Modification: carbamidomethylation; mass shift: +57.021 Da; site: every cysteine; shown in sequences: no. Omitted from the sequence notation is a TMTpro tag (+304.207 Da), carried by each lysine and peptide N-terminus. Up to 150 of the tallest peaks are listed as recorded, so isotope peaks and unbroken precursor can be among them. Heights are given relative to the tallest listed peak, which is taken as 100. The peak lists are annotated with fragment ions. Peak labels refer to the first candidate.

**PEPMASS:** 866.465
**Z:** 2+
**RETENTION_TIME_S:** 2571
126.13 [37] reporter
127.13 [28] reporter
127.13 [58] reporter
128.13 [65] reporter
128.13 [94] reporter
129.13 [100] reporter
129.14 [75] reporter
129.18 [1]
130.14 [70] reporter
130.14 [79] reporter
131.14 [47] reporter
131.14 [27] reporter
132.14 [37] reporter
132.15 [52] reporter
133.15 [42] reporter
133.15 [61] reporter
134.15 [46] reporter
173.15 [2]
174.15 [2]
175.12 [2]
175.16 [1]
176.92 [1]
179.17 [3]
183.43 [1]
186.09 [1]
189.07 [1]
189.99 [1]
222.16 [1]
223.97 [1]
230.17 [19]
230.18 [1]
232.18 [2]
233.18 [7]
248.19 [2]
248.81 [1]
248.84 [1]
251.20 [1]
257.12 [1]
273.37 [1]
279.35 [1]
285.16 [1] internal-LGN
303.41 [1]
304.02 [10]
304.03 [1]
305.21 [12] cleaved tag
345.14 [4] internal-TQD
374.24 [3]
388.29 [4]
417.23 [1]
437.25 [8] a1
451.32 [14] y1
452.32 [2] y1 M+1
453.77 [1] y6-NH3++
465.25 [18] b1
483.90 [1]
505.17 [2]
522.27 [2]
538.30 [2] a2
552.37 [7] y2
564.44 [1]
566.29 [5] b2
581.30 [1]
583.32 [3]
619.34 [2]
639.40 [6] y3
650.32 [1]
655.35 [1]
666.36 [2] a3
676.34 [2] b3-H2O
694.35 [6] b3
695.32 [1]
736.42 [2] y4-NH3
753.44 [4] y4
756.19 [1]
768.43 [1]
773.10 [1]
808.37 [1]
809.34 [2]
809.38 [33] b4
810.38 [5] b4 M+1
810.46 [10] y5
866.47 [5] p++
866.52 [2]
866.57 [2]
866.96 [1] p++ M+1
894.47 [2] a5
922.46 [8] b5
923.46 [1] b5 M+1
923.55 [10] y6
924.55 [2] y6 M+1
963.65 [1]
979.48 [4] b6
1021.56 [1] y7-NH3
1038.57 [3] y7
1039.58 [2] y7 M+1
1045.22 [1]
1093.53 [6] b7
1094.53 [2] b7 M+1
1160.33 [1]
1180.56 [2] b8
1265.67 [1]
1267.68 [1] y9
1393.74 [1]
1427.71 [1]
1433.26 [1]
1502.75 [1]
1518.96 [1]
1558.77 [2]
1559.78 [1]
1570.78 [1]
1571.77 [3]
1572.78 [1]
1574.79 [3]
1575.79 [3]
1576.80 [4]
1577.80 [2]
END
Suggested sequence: CTQDLGNSTK
Chance of being right: 0.99
Monoisotopic mass: 1730.9118 Da; Intensity explained: 90%; Precursor neutral mass: 1730.915 Da; Residues the ladder does not order: none

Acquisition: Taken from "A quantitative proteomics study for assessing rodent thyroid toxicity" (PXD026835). Sample organism: Rattus norvegicus. Digestion enzyme: trypsin. Data were collected with HCD fragmentation on Q Exactive HF.